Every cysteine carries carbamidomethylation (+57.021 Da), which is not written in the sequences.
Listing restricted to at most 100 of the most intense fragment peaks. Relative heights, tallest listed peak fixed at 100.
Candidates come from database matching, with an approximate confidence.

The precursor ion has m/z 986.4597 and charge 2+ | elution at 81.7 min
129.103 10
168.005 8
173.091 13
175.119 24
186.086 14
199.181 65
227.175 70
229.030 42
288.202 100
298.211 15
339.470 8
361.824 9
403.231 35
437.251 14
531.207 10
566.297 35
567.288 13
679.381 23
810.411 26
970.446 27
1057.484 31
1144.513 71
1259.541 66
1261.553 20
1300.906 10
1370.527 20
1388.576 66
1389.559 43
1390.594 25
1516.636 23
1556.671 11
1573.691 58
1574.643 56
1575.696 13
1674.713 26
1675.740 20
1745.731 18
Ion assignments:
y1	175.119
y2	288.202
y3	403.231
y4	566.297
y5	679.381
y6	810.411
y7	970.446
y8	1057.484
y9	1144.513
y10	1259.541
y11	1388.576
y12	1516.636
y13	1573.691
y14	1674.713
y15	1745.731
b2	227.175
b3	298.211
a2	199.181
internal AT	173.091
internal GQ	186.086
Peptide call: LLATGQEDSSCMLYDIR
Estimated probability: 0.99
Share of listed intensity explained: 71% | Cleavages seen: 15 of 16 | Source protein: WD repeat-containing protein 47 (WDR47, O94967) | Precursor neutral mass: 1970.905 Da | Stretches of unproven order: none

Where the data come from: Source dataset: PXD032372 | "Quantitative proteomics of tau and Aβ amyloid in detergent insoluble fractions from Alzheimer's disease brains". The sample was taken from Homo sapiens. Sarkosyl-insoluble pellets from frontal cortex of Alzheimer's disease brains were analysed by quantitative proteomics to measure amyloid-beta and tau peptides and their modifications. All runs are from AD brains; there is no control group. Peptides were generated by digestion with trypsin. Mass spectrometer: Orbitrap Eclipse. Fragmentation method: HCD.